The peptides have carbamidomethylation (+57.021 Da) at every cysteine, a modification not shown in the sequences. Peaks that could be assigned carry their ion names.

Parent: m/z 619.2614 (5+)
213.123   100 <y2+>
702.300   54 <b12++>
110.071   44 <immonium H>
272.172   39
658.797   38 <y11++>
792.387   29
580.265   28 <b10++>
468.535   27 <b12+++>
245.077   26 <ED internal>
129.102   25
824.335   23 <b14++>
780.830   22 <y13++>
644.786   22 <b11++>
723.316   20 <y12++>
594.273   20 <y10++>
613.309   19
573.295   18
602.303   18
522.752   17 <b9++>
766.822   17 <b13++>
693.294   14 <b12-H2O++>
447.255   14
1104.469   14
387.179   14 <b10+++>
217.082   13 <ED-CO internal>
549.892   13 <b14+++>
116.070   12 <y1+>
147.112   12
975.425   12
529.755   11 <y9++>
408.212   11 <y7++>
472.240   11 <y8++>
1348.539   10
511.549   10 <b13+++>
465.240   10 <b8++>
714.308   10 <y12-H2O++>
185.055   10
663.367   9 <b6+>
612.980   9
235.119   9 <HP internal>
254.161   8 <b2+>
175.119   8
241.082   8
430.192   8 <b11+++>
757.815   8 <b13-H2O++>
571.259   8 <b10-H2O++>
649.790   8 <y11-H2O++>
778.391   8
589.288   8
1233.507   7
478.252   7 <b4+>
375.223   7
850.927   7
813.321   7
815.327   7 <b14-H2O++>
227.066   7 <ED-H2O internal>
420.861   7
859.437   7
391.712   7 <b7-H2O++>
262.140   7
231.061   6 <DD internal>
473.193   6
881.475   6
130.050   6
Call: RPSHGKHEDDEDEDEEEDQPRPDHPP (confident)
Modified residues: none
Chemical formula: C125H182N40O53
Monoisotopic mass: 3091.2776 Da
Intensity explained: 67%
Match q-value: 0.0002
Termini: one end was not made by the enzyme

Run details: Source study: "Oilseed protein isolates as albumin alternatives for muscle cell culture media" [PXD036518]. The study tests bulk oilseed protein isolates from rapeseed, cottonseed and soybean as cheap replacements for recombinant albumin in serum-free media for bovine muscle stem cells. The isolates were characterized by shotgun proteomics to relate their protein composition to their function in culture. Recorded for this sample: organism: Glycine max; material: soybean protein isolate; extract: alkaline extraction, acid precipitation, soluble at pH 7.2, ultrafiltration 3 kDa. Enzymatic digestion was performed using trypsin. Spectra were recorded on Orbitrap Exploris 480 using HCD fragmentation.